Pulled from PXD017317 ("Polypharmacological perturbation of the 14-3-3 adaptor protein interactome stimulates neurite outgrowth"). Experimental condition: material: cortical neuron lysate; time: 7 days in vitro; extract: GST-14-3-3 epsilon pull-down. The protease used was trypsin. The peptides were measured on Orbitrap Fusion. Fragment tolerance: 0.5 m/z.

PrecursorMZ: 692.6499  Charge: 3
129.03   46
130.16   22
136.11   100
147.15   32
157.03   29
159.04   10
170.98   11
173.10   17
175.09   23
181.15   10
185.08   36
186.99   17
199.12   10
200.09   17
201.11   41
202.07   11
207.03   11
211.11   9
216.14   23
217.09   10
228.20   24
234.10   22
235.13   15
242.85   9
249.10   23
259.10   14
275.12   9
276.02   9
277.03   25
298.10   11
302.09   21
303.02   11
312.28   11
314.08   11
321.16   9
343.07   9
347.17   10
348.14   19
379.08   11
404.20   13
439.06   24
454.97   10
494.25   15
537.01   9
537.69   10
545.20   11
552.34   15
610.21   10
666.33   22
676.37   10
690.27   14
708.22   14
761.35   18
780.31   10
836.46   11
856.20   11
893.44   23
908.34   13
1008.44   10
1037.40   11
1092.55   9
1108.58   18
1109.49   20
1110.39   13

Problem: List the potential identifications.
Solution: ADDINSGYMTDGGLNLYTR
Confidence: 0.99

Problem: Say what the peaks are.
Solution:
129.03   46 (?)
130.16   22 (?)
136.11   100 (imm Y)
147.15   32 (?)
157.03   29 (y1-H2O)
159.04   10 (a2)
170.98   11 (?)
173.10   17 (?)
175.09   23 (y1)
181.15   10 (?)
185.08   36 (?)
186.99   17 (b2)
199.12   10 (?)
200.09   17 (?)
201.11   41 (?)
202.07   11 (?)
207.03   11 (?)
211.11   9 (?)
216.14   23 (?)
217.09   10 (?)
228.20   24 (?)
234.10   22 (?)
235.13   15 (?)
242.85   9 (?)
249.10   23 (?)
259.10   14 (y2-NH3)
275.12   9 (?)
276.02   9 (?)
277.03   25 (?)
298.10   11 (?)
302.09   21 (b3)
303.02   11 (?)
312.28   11 (?)
314.08   11 (?)
321.16   9 (?)
343.07   9 (?)
347.17   10 (?)
348.14   19 (?)
379.08   11 (?)
404.20   13 (?)
439.06   24 (y3)
454.97   10 (?)
494.25   15 (?)
537.01   9 (?)
537.69   10 (?)
545.20   11 (?)
552.34   15 (y4)
610.21   10 (?)
666.33   22 (y5)
676.37   10 (?)
690.27   14 (?)
708.22   14 (?)
761.35   18 (y6-H2O)
780.31   10 (?)
836.46   11 (y7)
856.20   11 (?)
893.44   23 (y8)
908.34   13 (?)
1008.44   10 (y9)
1037.40   11 (?)
1092.55   9 (?)
1108.58   18 (?)
1109.49   20 (y10)
1110.39   13 (y10 M+1)

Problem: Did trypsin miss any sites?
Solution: Missed cleavages: none.

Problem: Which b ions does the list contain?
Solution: b2 and b3.

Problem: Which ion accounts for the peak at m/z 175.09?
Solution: m/z 175.09 is identified as y1, representing the last residue (R), charge 1+.